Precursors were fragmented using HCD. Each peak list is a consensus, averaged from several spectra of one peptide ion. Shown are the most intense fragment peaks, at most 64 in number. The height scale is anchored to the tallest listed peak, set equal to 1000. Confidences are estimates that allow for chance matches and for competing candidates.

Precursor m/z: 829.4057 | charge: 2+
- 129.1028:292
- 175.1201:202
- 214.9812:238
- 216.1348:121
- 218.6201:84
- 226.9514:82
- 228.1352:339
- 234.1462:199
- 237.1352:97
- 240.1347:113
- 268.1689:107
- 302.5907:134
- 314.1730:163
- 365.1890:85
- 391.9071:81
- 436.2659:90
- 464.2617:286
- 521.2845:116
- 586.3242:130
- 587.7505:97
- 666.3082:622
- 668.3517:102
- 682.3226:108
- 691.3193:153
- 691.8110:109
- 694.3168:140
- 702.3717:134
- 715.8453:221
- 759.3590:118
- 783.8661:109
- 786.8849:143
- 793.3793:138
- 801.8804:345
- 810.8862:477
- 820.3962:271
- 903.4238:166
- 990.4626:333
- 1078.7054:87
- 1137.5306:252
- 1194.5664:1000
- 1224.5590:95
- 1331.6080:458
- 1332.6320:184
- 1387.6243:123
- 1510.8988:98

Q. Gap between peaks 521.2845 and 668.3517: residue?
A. Taking the difference yields 147.0672, in agreement with phenylalanine (F), residue mass 147.0684.

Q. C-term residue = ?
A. Arginine, R.

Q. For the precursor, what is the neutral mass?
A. 1656.797 Da, which is the difference m/z − 1.00728 multiplied by 2.

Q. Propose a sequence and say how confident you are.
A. AGVVHGFSGSQQQAER
Confidence in the match: 0.99

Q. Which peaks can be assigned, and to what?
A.
175.1201  y1
228.1352  b3
237.1352  internal VH
436.2659  a5
464.2617  b5
521.2845  b6
666.3082  y12++
668.3517  b7
715.8453  y13++
820.3962  prec-H2O++
903.4238  y8
990.4626  y9
1137.5306  y10
1194.5664  y11
1331.6080  y12
1332.6320  y12 13C

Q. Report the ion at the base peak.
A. The peak at m/z 1194.5664 is y11: the last 11 residues (GFSGSQQQAER), charge 1+.

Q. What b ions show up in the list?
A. b3, b5, b6 and b7.

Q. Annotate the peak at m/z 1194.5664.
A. The ion y11 accounts for m/z 1194.5664: the last 11 residues (GFSGSQQQAER), charge 1+.

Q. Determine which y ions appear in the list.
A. y1, y8, y9, y10, y11, y12 and y13.